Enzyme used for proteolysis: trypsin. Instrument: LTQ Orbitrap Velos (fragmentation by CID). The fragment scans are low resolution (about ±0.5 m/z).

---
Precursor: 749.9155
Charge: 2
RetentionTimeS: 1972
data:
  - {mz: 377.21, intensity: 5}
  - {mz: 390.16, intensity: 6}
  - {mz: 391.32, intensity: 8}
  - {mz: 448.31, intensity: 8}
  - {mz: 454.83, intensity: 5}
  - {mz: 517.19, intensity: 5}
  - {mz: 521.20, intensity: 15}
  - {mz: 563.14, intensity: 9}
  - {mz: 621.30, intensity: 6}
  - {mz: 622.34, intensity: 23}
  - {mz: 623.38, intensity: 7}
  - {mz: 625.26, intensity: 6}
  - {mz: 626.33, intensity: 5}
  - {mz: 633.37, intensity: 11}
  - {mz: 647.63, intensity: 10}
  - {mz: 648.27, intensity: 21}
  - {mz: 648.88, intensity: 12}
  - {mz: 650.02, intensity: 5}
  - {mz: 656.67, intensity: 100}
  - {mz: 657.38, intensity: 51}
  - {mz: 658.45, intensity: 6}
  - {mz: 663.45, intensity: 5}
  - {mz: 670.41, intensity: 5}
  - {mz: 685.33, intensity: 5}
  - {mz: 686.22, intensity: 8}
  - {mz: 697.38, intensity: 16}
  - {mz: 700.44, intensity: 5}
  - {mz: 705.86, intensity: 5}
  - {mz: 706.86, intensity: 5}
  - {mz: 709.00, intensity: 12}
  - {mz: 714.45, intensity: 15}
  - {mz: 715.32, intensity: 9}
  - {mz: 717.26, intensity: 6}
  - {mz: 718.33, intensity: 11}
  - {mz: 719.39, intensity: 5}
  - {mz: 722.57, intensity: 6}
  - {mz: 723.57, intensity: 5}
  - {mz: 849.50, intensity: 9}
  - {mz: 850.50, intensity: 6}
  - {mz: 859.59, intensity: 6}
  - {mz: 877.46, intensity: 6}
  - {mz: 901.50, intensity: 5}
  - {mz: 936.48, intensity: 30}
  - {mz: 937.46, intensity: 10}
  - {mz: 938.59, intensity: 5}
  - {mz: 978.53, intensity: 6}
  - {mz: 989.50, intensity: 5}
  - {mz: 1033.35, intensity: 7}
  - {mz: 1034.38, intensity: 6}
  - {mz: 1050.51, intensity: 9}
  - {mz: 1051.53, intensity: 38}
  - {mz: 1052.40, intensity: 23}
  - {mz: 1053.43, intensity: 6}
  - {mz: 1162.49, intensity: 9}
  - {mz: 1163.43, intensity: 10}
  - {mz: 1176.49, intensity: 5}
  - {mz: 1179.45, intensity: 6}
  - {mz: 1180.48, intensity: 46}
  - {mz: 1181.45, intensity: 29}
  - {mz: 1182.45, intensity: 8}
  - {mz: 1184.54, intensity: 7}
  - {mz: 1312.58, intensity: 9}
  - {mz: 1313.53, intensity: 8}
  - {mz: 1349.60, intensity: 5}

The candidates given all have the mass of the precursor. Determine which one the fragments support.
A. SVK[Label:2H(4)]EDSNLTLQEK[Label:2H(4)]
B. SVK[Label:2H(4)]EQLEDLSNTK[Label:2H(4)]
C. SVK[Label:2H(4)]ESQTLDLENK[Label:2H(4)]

Result: A, SVK[Label:2H(4)]EDSNLTLQEK[Label:2H(4)].

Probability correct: 0.99
Annotated peaks: y4 (521.20), y5 (622.34), y7 (849.50), y8 (936.48), y9 (1051.53), y10 (1180.48), y11 (1312.58), y11^2 (656.67), b4 (448.31), b5 (563.14), b8 (877.46), b9 (978.53), y3-H2O (390.16), y6-NH3 (718.33), y10-H2O (1162.49), y10-NH3 (1163.43), y12-H2O^2 (697.38), y5 M+1 (623.38), y6-NH3 M+1 (719.39), y7 M+1 (850.50), y8 M+1 (937.46), y9 M+1 (1052.40), y10 M+1 (1181.45), y11 M+1 (1313.53)